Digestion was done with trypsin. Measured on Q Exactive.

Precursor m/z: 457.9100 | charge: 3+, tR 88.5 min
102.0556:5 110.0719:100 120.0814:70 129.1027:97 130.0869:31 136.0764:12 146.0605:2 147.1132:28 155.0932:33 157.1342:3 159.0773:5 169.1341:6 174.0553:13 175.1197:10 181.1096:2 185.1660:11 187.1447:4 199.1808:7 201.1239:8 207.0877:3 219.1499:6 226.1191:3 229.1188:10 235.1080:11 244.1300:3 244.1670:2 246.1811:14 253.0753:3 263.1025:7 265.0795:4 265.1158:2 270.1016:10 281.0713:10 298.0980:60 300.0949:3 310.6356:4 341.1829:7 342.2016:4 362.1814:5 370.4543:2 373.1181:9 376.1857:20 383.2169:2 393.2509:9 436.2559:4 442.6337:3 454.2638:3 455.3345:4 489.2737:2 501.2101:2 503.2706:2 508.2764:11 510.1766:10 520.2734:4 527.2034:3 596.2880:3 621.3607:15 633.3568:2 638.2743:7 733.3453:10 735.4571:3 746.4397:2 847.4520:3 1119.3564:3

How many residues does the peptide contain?
11 residues.

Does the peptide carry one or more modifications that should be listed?
Yes, modified as follows: carbamidomethylation on C2.

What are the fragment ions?
110.0719 is immonium H, 129.1027 is y1-H2O, 120.0814 is immonium F, 298.0980 is b2, 130.0869 is y1-NH3, 147.1132 is y1, 376.1857 is b6^2, 621.3607 is y5, 246.1811 is y2, 508.2764 is y4, 235.1080 is internal-DF-CO, 733.3453 is b6-H2O, 270.1016 is a2, 510.1766 is b4, 229.1188 is internal-ID, 373.1181 is internal-C[+57.0215]PD, 393.2509 is y3, 201.1239 is internal-ID-CO, 263.1025 is internal-DF, 638.2743 is b5, 341.1829 is internal-PDK, 342.2016 is internal-IID, 310.6356 is b5-H2O^2, 244.1300 is internal-DK, 454.2638 is internal-PDKI, 501.2101 is internal-C[+57.0215]PDK, 489.2737 is internal-IIDF

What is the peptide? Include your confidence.
HC[+57.0215]PDKIIDFVK [0.99]

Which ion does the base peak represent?
The m/z 110.0719 peak is immonium H, meaning the immonium ion of histidine.

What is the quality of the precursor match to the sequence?
A theoretical m/z of 457.9078 puts the error at +4.7 ppm.

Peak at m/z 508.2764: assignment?
For m/z 508.2764, the assignment is y4: the last 4 residues (DFVK), charge 1+.